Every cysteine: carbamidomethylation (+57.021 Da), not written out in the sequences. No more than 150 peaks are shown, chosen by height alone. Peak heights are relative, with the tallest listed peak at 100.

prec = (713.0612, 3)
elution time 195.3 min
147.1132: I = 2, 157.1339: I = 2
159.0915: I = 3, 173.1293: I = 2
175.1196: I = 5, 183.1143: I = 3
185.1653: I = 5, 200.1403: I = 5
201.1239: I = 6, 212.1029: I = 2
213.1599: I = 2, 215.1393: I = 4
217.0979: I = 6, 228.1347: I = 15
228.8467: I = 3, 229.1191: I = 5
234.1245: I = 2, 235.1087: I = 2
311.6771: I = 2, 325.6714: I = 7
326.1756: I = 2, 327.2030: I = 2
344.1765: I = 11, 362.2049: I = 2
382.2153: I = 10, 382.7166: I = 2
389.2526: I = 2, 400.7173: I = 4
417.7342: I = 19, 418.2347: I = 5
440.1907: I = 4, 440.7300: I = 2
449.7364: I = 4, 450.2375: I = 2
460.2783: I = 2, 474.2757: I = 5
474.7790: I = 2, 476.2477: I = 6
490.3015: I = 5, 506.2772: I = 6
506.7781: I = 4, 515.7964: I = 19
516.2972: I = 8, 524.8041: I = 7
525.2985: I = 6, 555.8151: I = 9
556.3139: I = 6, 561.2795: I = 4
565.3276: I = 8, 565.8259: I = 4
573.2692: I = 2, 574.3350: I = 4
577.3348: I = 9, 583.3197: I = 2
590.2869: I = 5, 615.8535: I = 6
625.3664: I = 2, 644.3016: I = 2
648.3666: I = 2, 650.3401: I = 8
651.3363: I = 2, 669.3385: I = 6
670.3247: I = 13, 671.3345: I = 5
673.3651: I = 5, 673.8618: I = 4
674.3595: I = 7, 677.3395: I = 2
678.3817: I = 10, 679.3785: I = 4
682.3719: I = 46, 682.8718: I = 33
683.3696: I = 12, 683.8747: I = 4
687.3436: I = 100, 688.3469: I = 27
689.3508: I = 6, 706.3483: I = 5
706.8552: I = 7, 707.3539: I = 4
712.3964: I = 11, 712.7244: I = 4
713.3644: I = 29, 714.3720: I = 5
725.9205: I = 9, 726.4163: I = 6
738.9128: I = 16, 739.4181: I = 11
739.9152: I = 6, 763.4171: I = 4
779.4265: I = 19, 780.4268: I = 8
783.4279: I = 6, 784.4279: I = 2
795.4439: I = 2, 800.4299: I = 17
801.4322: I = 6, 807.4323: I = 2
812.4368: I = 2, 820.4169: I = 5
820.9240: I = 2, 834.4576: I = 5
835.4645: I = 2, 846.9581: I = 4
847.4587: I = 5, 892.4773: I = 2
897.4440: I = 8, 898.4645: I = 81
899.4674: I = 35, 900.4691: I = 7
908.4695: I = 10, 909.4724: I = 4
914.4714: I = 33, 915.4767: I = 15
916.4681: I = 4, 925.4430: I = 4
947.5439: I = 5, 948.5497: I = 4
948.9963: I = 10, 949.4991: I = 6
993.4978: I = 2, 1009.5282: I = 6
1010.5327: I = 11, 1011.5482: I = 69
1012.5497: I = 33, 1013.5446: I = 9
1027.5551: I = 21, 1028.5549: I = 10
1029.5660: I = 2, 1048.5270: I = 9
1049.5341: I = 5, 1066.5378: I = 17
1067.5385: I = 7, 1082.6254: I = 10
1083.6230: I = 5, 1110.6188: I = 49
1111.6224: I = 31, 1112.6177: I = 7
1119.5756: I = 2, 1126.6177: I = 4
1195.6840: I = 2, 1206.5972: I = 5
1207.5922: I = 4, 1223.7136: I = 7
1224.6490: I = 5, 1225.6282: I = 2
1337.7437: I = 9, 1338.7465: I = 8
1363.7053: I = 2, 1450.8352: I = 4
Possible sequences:
1) [+27.9949]-LIRDGSIDLVINLPNNNTK (35%)
2) LIRDGS[+27.9949]IDLVINLPNNNTK (15%)
These differ only in where the modification sits.
Precursor neutral mass: 2136.162 Da
Peak labels, assuming the first:
147.1132: y1
173.1293: SI-CO internal
183.1143: SI-H2O internal
185.1653: LV-CO internal
200.1403: IN-CO internal
201.1239: SI internal
212.1029: PN internal
213.1599: LV internal
228.1347: IN internal
229.1191: ID internal
327.2030: VIN internal
344.1765: y6++
362.2049: y3
400.7173: y7++
440.1907: PNNN internal
440.7300: b8-H2O++
449.7364: b8++
450.2375: b8++ isotope
476.2477: y4
506.2772: b9++
506.7781: b9++ isotope
555.8151: b10++
556.3139: b10++ isotope
573.2692: y5-NH3
583.3197: b5
590.2869: y5
669.3385: y6-H2O
670.3247: y6-NH3
687.3436: y6
688.3469: y6 isotope
689.3508: y6 2nd isotope
725.9205: b13++
726.4163: b13++ isotope
800.4299: y7
801.4322: y7 isotope
897.4440: y8-NH3
898.4645: b8
899.4674: b8 isotope
900.4691: b8 2nd isotope
914.4714: y8
915.4767: y8 isotope
1010.5327: y9-NH3
1011.5482: b9
1012.5497: b9 isotope
1013.5446: b9 2nd isotope
1027.5551: y9
1028.5549: y9 isotope
1029.5660: y9 2nd isotope
1082.6254: a10
1083.6230: a10 isotope
1110.6188: b10
1111.6224: b10 isotope
1112.6177: b10 2nd isotope
1126.6177: y10
1223.7136: b11
1337.7437: b12
1338.7465: b12 isotope
1450.8352: b13

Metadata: Organism(s): Mus musculus. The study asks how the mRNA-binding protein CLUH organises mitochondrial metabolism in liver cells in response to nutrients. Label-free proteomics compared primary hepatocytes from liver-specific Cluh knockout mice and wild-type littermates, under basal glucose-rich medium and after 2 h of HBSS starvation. Sample details: material: primary hepatocytes; genotype: liver-specific Cluh knockout. enzyme=trypsin. Peptides were fragmented with HCD and the spectra were recorded on Q Exactive.